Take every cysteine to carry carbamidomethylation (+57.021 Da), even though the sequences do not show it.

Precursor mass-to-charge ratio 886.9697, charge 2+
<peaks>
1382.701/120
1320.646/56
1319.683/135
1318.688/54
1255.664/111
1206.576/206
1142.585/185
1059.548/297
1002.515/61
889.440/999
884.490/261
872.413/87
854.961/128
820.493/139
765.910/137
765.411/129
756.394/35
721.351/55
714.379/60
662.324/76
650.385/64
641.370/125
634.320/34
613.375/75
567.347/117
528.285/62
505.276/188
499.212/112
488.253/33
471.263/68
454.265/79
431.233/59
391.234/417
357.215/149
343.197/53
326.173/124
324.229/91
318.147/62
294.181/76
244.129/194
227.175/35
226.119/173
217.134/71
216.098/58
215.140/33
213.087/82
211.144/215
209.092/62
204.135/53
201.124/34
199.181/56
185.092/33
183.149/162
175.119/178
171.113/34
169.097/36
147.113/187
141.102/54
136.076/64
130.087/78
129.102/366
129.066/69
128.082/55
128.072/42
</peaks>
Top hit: KDPLLM[+15.9949]GIPASENPFK - confident
Modified residues: oxidation on M6; Calculated mass: 1771.9179 Da; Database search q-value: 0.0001; Neutral mass: 1771.925 Da
Peak labels: {"889.440": "y8", "391.234": "y3", "129.102": "y1-H2O", "1059.548": "y10", "884.490": "b8", "211.144": "PL internal", "1206.576": "y11", "244.129": "b2", "505.276": "y4", "147.113": "y1", "1142.585": "y11-CH4SO", "226.119": "b2-H2O", "183.149": "PL-CO internal", "820.493": "b8-CH4SO", "765.910": "y14 2+ isotope", "765.411": "y14 2+", "854.961": "p-CH4SO 2+", "641.370": "PLLM[+15.9949]GI internal", "326.173": "DPL internal", "1382.701": "b13", "567.347": "b5", "499.212": "PASEN internal", "1255.664": "y12-CH4SO", "324.229": "PLL internal", "872.413": "y8-NH3", "213.087": "DP internal", "454.265": "b4", "130.087": "y1-NH3", "294.181": "y2", "471.263": "PLLM[+15.9949] internal", "650.385": "b6-CH4SO", "318.147": "LM[+15.9949]G internal", "528.285": "PLLM[+15.9949]G internal", "1002.515": "y9", "714.379": "b6", "431.233": "LLM[+15.9949]G internal", "199.181": "LL-CO internal", "721.351": "y6", "141.102": "PA-CO internal", "169.097": "PA internal", "227.175": "LL internal", "756.394": "y14-H2O 2+", "171.113": "GI internal", "634.320": "y5", "185.092": "DP-CO internal", "488.253": "y4-NH3"}

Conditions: Source organism: Taeniopygia guttata. Experimental condition: run type: fraction series; extract: RIPA buffer protein extract, SDS-PAGE in-gel tryptic digest. Peptides were generated by digestion with trypsin. These are HCD spectra acquired on Q Exactive.